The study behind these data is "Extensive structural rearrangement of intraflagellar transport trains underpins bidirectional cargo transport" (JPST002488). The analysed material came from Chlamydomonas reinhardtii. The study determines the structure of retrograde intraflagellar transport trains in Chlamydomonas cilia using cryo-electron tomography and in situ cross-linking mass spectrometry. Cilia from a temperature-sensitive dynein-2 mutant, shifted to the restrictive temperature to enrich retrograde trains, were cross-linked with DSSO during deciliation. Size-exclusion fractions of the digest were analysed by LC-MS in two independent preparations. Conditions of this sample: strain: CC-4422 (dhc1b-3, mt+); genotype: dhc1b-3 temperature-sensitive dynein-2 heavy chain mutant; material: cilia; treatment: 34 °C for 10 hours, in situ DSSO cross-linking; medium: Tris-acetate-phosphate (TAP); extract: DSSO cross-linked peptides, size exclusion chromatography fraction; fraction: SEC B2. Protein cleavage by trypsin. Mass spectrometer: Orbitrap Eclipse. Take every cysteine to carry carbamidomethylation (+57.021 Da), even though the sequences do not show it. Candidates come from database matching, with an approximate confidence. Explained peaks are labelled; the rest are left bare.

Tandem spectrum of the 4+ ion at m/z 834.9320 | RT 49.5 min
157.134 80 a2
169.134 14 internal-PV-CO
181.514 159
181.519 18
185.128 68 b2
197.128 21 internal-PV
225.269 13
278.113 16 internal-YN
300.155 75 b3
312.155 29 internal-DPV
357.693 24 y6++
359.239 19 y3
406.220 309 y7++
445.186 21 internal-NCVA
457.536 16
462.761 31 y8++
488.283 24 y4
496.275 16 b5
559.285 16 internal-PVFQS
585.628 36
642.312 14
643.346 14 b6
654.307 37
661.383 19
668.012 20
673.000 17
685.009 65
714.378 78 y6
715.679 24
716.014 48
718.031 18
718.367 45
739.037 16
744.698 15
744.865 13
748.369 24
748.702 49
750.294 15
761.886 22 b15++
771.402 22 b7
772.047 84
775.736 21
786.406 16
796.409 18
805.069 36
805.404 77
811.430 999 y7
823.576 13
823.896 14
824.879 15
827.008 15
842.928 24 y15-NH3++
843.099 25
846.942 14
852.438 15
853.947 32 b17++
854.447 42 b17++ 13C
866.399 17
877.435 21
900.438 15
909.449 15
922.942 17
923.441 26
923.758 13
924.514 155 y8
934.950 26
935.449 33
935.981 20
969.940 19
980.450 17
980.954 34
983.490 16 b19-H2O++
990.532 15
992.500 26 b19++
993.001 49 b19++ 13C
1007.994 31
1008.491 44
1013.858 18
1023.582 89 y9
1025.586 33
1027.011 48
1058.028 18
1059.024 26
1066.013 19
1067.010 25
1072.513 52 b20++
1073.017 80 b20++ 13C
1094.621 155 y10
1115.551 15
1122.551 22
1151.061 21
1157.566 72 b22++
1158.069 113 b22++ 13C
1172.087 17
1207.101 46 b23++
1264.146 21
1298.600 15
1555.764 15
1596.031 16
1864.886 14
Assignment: AIDPVFQSASLQHAGLAYNCVAVLPPEEALR
Probability correct: 0.99
Alternatives: none found
Mods: only the fixed ones | Monoisotopic mass: 3335.6972 Da | Error: +0.5 ppm | Intensity explained: 62% | Protein: Flagellar associated protein (CHLRE_12g497450v5, A0A2K3D3H6) | Location: 104-134 | Neutral mass: 3335.699 Da | Residues the ladder does not order: A1-I2, P4-V5, S8-G15, L16-A17, Y18-N19, P26-E27, A29-R31